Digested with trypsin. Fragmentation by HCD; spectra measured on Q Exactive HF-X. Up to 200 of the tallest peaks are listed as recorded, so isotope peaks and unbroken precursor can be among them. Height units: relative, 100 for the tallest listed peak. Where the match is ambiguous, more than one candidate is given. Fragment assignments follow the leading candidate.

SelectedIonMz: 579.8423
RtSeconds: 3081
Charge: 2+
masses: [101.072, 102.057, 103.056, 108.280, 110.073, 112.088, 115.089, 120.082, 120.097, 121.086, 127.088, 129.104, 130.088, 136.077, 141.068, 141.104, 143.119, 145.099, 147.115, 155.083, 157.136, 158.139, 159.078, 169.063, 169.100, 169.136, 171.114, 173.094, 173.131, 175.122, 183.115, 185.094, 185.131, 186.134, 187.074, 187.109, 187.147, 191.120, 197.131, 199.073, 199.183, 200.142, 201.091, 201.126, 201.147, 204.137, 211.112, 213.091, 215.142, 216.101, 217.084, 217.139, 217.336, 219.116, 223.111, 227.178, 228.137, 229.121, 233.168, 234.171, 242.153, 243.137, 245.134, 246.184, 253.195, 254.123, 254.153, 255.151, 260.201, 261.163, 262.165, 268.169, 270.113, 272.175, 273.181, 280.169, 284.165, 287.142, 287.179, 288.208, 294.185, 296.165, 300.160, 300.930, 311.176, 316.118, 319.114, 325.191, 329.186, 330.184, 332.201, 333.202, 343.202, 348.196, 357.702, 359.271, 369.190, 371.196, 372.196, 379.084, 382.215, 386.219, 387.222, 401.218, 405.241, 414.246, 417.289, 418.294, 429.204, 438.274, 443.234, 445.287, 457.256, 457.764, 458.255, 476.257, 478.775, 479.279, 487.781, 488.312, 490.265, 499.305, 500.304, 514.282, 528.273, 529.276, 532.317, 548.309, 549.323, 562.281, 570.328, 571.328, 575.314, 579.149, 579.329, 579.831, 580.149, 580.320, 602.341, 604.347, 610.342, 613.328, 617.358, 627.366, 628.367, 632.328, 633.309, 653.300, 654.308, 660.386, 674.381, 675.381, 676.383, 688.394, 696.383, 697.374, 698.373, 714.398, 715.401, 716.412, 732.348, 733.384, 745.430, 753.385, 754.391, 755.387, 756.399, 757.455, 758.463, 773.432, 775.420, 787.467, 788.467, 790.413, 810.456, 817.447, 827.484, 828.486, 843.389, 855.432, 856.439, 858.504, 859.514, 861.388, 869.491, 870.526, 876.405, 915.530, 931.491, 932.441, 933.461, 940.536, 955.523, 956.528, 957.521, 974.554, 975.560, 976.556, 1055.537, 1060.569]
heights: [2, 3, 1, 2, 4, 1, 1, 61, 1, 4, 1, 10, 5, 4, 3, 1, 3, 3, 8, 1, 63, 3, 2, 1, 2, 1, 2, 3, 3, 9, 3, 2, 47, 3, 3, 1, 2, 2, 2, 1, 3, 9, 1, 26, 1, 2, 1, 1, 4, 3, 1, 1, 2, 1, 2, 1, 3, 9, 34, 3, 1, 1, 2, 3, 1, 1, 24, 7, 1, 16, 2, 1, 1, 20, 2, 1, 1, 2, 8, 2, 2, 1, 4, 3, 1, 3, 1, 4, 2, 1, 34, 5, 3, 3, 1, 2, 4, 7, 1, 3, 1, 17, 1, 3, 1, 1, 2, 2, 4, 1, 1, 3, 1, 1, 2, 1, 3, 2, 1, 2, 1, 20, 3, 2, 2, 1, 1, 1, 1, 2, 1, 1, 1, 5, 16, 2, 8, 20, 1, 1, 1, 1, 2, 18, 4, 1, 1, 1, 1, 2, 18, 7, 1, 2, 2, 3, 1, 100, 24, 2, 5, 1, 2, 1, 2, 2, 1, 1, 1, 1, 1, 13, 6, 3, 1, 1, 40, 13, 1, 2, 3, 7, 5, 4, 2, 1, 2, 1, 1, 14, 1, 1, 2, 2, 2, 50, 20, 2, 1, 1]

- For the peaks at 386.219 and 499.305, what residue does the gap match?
  Gap: 113.086 | Match: leucine or isoleucine (L/I) | Residue mass: 113.084

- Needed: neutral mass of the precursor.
  The neutral mass is 1157.670 Da, from (m/z − 1.00728) × 2.

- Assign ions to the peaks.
  y6 = 714.398 | a2 = 157.136 | imm. F = 120.082 | y8 = 974.554 | b2 = 185.131 | y7 = 827.484 | b3 = 332.201 | internal-IF-CO = 233.168 | internal-LS = 201.126 | y6+i = 715.401 | y2 = 272.175 | y8+i = 975.560 | y4 = 499.305 | y5 = 627.366 | y3 = 386.219 | internal-IF = 261.163 | y7+i = 828.486 | y1 = 175.122 | internal-LN-CO = 200.142 | y2-NH3 = 255.151 | b3+i = 333.202 | imm. F+i = 121.086 | y5+i = 628.367 | y3-NH3 = 369.190 | internal-LNP = 325.191 | internal-SQ = 216.101 | internal-LN = 228.137 | y4+i = 500.304 | internal-FLS = 348.196 | a2+i = 158.139 | y6-NH3 = 697.374 | b2+i = 186.134 | internal-LS-CO = 173.131 | internal-IF-CO+i = 234.171 | b4 = 445.287 | y8-H2O^2 = 478.775 | internal-LS-H2O = 183.115 | y6-H2O = 696.383 | a4 = 417.289 | y8-NH3 = 957.521 | imm. Q = 101.072 | internal-LSQ = 329.186 | y2+i = 273.181 | b6 = 660.386 | y8-H2O^2+i = 479.279 | b8-H2O = 869.491 | internal-IF+i = 262.165 | y8+2i = 976.556 | y8^2 = 487.781 | y3+i = 387.222 | y7-NH3 = 810.456 | internal-LSQ-H2O = 311.176 | internal-FLS-H2O = 330.184 | internal-QL = 242.153 | y7^2 = 414.246 | y7-H2O^2 = 405.241 | y6^2 = 357.702 | y5-NH3 = 610.342 | internal-LN-CO+i = 201.147 | b5 = 532.317 | parent-NH3^2 = 571.328 | imm. R-NH3 = 112.088 | internal-FLSQ = 476.257 | internal-SQLN = 443.234 | y6-NH3+i = 698.373

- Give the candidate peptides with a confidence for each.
  AIFLSQLNPR, probability 0.99